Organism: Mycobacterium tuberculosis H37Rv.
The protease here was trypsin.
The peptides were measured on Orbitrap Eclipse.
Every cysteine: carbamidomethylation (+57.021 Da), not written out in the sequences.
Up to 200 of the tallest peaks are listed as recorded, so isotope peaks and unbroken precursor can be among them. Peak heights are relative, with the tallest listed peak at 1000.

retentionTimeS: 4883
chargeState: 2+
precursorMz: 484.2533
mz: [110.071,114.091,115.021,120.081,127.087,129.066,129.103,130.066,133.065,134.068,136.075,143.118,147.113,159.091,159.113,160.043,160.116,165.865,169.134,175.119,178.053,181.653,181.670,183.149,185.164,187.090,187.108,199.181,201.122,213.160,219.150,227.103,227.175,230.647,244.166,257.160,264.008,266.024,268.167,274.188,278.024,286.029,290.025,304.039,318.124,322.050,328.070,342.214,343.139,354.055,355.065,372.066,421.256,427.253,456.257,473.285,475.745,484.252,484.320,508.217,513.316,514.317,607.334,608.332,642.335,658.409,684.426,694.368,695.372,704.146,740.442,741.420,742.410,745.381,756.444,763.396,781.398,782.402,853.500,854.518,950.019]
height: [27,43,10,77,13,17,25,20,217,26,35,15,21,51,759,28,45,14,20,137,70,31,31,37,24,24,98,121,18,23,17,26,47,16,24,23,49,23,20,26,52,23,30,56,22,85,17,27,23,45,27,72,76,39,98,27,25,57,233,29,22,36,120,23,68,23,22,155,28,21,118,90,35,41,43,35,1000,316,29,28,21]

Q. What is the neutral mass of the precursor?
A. 966.492 Da. Working: subtract the proton mass 1.00728 from the m/z, then multiply by 2.

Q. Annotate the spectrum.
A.
175.119	y1
274.188	y2
421.256	y3
607.334	y4
694.368	y5
781.398	y6
187.108	b2
257.160	y2-NH3
763.396	y6-H2O
159.113	a2
475.745	p-NH3^2+
484.252	p^2+
508.217	internal-SSWF
120.081	immonium F
159.091	immonium W
160.116	a2 13C
608.332	y4 13C
695.372	y5 13C
782.402	y6 13C

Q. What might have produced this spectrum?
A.
* SVSSWFVR - 99%